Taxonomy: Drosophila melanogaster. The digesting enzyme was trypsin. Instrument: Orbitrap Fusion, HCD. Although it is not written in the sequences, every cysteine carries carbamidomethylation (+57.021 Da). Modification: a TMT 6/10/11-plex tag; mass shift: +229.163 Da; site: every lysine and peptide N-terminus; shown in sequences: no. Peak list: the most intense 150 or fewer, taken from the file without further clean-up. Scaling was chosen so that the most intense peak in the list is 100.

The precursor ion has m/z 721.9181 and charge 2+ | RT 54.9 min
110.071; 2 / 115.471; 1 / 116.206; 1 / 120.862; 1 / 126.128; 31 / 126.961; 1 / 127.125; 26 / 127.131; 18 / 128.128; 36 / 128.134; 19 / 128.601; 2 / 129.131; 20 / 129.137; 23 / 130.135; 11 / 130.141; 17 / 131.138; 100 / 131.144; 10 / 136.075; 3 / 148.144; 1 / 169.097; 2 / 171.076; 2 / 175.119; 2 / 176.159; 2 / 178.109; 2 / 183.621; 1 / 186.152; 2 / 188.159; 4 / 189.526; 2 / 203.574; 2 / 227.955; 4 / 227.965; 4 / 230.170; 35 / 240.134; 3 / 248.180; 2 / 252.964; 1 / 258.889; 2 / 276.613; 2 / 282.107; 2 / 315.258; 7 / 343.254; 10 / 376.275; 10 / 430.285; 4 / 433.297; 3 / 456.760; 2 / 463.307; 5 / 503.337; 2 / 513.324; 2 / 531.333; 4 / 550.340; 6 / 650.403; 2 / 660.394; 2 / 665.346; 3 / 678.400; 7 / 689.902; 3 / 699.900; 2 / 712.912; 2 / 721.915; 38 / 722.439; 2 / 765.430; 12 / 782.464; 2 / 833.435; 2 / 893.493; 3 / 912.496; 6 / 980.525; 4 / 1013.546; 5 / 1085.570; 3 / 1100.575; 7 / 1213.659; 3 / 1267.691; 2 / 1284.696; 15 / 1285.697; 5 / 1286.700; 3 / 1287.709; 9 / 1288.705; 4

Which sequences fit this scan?
LSTFSQSSK
Posterior probability: 99%
Other possibilities: nothing close

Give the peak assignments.
126.13 → tag reporter
127.13 → tag reporter
127.13 → tag reporter
128.13 → tag reporter
128.13 → tag reporter
129.13 → tag reporter
129.14 → tag reporter
130.14 → tag reporter
130.14 → tag reporter
131.14 → tag reporter
131.14 → tag reporter
230.17 → intact tag
315.26 → a1
343.25 → b1
376.28 → y1
430.29 → b2
463.31 → y2
503.34 → a3
513.32 → b3-18
531.33 → b3
550.34 → y3
650.40 → a4
660.39 → b4-18
678.40 → b4
712.91 → precursor-18^2
721.92 → precursor^2
765.43 → b5
893.49 → b6
912.50 → y6
980.53 → b7
1013.55 → y7
1100.58 → y8

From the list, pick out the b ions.
b1, b2, b3, b4, b5, b6 and b7.